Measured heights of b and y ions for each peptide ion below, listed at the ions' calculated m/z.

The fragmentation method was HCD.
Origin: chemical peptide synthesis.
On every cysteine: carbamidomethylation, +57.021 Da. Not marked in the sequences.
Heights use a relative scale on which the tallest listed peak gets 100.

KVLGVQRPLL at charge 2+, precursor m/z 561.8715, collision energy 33
132.102 = 1 = y_1,
228.171 = 12 = b_2,
341.255 = 9 = b_3,
342.239 = 5 = y_3,
448.290 = 2 = y_8 2+,
496.324 = 3 = b_9 2+,
497.345 = 3 = b_5,
498.340 = 6 = y_4,
626.398 = 15 = y_5,
725.467 = 8 = y_6,
781.504 = 2 = b_7,
782.488 = 57 = y_7,
878.557 = 2 = b_8,
895.572 = 100 = y_8,
994.641 = 31 = y_9

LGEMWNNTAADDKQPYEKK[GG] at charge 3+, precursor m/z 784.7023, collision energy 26
171.113 = 16 = b_2,
300.155 = 39 = b_3,
389.251 = 12 = y_2,
389.708 = 5 = y_5 2+,
431.196 = 10 = b_4,
517.785 = 4 = y_7 2+,
518.293 = 6 = y_3,
575.299 = 5 = y_8 2+,
617.275 = 6 = b_5,
632.812 = 5 = y_9 2+,
668.331 = 8 = y_10 2+,
703.849 = 11 = y_11 2+,
731.318 = 5 = b_6,
754.373 = 14 = y_12 2+,
778.409 = 46 = y_5,
811.394 = 21 = y_13 2+,
868.416 = 61 = y_14 2+,
906.468 = 4 = y_6,
961.456 = 100 = y_15 2+,
1026.976 = 51 = y_16 2+,
1091.497 = 19 = y_17 2+,
1120.008 = 49 = y_18 2+,
1149.590 = 5 = y_8

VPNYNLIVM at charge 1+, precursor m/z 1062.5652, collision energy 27
197.128 = 4 = b_2,
311.171 = 6 = b_3,
474.235 = 14 = b_4,
588.278 = 28 = b_5,
701.362 = 80 = b_6,
814.446 = 100 = b_7,
913.514 = 49 = b_8,
963.497 = 5 = y_8

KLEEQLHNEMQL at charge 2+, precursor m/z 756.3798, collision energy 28
132.102 = 3 = y_1,
242.186 = 6 = b_2,
260.160 = 19 = y_2,
371.229 = 5 = b_3,
391.201 = 7 = y_3,
439.740 = 3 = b_7 2+,
496.762 = 9 = b_8 2+,
500.271 = 4 = b_4,
561.283 = 53 = b_9 2+,
626.803 = 39 = b_10 2+,
628.330 = 3 = b_5,
634.286 = 9 = y_5,
690.832 = 100 = b_11 2+,
692.332 = 5 = y_11 2+,
741.414 = 13 = b_6,
771.345 = 14 = y_6,
878.473 = 19 = b_7,
884.429 = 5 = y_7,
992.516 = 6 = b_8,
1121.559 = 15 = b_9,
1141.531 = 4 = y_9,
1252.599 = 22 = b_10,
1270.573 = 8 = y_10

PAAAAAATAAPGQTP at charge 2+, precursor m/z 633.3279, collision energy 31
116.071 = 100 = y_1,
169.097 = 26 = b_2,
217.118 = 61 = y_2,
240.134 = 43 = b_3,
311.171 = 51 = b_4,
382.208 = 57 = b_5,
453.246 = 54 = b_6,
499.251 = 61 = y_5,
524.283 = 54 = b_7,
570.288 = 6 = y_6,
625.330 = 28 = b_8,
696.367 = 55 = b_9,
767.405 = 65 = b_10,
1049.537 = 8 = b_13

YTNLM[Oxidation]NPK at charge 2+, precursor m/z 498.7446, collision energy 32
147.113 = 4 = y_1,
244.166 = 21 = y_2,
265.118 = 28 = b_2,
358.208 = 18 = y_3,
366.689 = 2 = y_6 2+,
379.161 = 6 = b_3,
417.213 = 5 = y_7 2+,
492.245 = 1 = b_4,
505.244 = 33 = y_4,
618.328 = 31 = y_5,
732.371 = 100 = y_6,
833.419 = 52 = y_7

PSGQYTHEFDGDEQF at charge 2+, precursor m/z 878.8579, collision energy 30
166.086 = 28 = y_1,
185.092 = 30 = b_2,
242.114 = 8 = b_3,
294.145 = 31 = y_2,
370.172 = 31 = b_4,
450.696 = 13 = b_8 2+,
524.230 = 8 = b_9 2+,
533.235 = 21 = b_5,
581.744 = 26 = b_10 2+,
634.283 = 13 = b_6,
667.768 = 100 = b_12 2+,
732.289 = 67 = b_13 2+,
771.342 = 40 = b_7,
796.318 = 40 = b_14 2+,
900.385 = 45 = b_8,
1047.453 = 39 = b_9,
1123.433 = 13 = y_9,
1162.480 = 32 = b_10,
1219.501 = 10 = b_11,
1334.528 = 40 = b_12,
1463.571 = 42 = b_13,
1659.656 = 9 = y_14

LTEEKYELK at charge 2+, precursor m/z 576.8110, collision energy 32
147.113 = 39 = y_1,
215.139 = 34 = b_2,
260.197 = 53 = y_2,
340.703 = 2 = y_5 2+,
344.182 = 3 = b_3,
389.239 = 8 = y_3,
405.224 = 5 = y_6 2+,
469.745 = 12 = y_7 2+,
473.224 = 6 = b_4,
520.269 = 100 = y_8 2+,
552.303 = 25 = y_4,
601.319 = 4 = b_5,
680.398 = 24 = y_5,
764.383 = 8 = b_6,
809.440 = 42 = y_6,
893.425 = 30 = b_7,
938.483 = 85 = y_7,
1006.509 = 9 = b_8,
1039.531 = 50 = y_8

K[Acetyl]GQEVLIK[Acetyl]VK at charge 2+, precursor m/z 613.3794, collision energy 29
147.113 = 86 = y_1,
228.134 = 75 = b_2,
246.181 = 17 = y_2,
356.193 = 18 = b_3,
416.287 = 100 = y_3,
485.235 = 13 = b_4,
529.371 = 38 = y_4,
540.327 = 17 = b_9 2+,
642.455 = 84 = y_5,
741.523 = 37 = y_6,
810.472 = 14 = b_7,
870.566 = 57 = y_7,
998.624 = 35 = y_8,
1055.646 = 45 = y_9

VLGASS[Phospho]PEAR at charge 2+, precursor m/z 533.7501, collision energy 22
175.119 = 2 = y_1,
213.160 = 42 = b_2,
246.156 = 3 = y_2,
270.181 = 8 = b_3,
341.218 = 8 = b_4,
363.645 = 3 = y_6 2+,
427.674 = 16 = y_8 2+,
428.250 = 2 = b_5,
472.251 = 9 = y_4,
484.216 = 24 = y_9 2+,
639.250 = 4 = y_5,
726.282 = 14 = y_6,
797.319 = 5 = y_7,
854.340 = 100 = y_8,
967.424 = 4 = y_9

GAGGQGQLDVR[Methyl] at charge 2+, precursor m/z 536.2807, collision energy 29
129.066 = 9 = b_2,
186.087 = 11 = b_3,
189.135 = 11 = y_1,
243.109 = 18 = b_4,
288.203 = 51 = y_2,
371.167 = 6 = b_5,
403.230 = 22 = y_3,
415.230 = 5 = y_7 2+,
428.189 = 3 = b_6,
443.741 = 3 = y_8 2+,
472.251 = 8 = y_9 2+,
507.770 = 2 = y_10 2+,
516.314 = 30 = y_4,
556.247 = 1 = b_7,
644.373 = 18 = y_5,
701.394 = 100 = y_6,
784.358 = 3 = b_9,
829.453 = 13 = y_7,
886.474 = 7 = y_8,
943.496 = 17 = y_9

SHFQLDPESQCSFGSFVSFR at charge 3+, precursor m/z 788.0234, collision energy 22
175.119 = 9 = y_1,
225.098 = 5 = b_2,
322.187 = 6 = y_2,
409.219 = 45 = y_3,
473.743 = 4 = y_8 2+,
477.719 = 5 = b_8 2+,
500.225 = 7 = b_4,
508.288 = 20 = y_4,
521.235 = 6 = b_9 2+,
585.265 = 8 = b_10 2+,
597.274 = 22 = y_10 2+,
613.309 = 28 = b_5,
655.356 = 24 = y_5,
661.303 = 8 = y_11 2+,
665.280 = 57 = b_11 2+,
704.819 = 19 = y_12 2+,
708.796 = 9 = b_12 2+,
728.336 = 69 = b_6,
742.388 = 32 = y_6,
799.410 = 100 = y_7,
810.841 = 18 = b_14 2+,
817.867 = 49 = y_14 2+,
854.357 = 19 = b_15 2+,
927.891 = 14 = b_16 2+,
946.478 = 48 = y_8,
954.432 = 45 = b_8,
977.425 = 28 = b_17 2+,
1033.510 = 65 = y_9,
1041.464 = 16 = b_9,
1169.522 = 24 = b_10,
1193.541 = 40 = y_10,
1321.599 = 6 = y_11

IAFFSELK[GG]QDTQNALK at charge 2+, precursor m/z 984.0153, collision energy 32
147.113 = 26 = y_1,
185.128 = 60 = b_2,
260.197 = 25 = y_2,
331.234 = 24 = y_3,
332.197 = 63 = b_3,
445.277 = 30 = y_4,
573.336 = 14 = y_5,
580.307 = 14 = y_9 2+,
674.383 = 56 = y_6,
695.340 = 34 = b_6,
744.886 = 20 = y_12 2+,
789.410 = 52 = y_7,
818.420 = 19 = y_13 2+,
917.469 = 100 = y_8,
927.473 = 20 = y_15 2+,
1159.607 = 100 = y_9,
1272.691 = 74 = y_10,
1401.733 = 34 = y_11,
1488.765 = 74 = y_12,
1635.834 = 22 = y_13

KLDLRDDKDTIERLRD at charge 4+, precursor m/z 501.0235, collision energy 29
134.045 = 4 = y_1,
242.186 = 1 = b_2,
280.169 = 4 = y_4 2+,
357.213 = 14 = b_3,
371.216 = 1 = b_6 2+,
420.890 = 4 = y_10 3+,
428.730 = 4 = b_7 2+,
451.756 = 23 = y_7 2+,
509.270 = 4 = y_8 2+,
548.960 = 100 = y_13 3+,
550.291 = 5 = b_9 2+,
573.317 = 10 = y_9 2+,
587.303 = 46 = y_14 3+,
624.997 = 90 = y_15 3+,
630.831 = 4 = y_10 2+,
688.344 = 1 = y_11 2+